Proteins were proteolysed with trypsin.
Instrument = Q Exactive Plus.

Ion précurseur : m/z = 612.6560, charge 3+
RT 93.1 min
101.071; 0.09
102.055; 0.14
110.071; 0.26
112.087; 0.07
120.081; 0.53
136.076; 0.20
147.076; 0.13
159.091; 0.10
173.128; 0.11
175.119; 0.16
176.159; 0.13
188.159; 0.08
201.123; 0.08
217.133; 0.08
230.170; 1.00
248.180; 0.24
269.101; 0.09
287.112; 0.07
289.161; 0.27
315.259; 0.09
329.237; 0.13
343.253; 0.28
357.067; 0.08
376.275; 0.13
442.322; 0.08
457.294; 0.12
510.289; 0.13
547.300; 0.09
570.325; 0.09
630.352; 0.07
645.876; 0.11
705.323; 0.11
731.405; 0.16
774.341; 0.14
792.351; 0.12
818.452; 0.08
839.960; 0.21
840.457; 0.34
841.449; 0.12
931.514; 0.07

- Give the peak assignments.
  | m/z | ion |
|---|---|
| 175.119 | y1 +R |
| 289.161 | y2 +N |
| 630.352 | y5 +LLD |
| 731.405 | y6 +T |
| 931.514 | y8 +SL |
| 705.323 | b5 |
| 792.351 | b6 +S |
| 774.341 | b6-H2O |
| 112.087 | imm(R-NH3) |
| 230.170 | tag ion |

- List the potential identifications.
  {"(tmt)-SDDSASISLTLLDNR": 0.99}

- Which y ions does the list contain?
  y1, y2, y5, y6 and y8.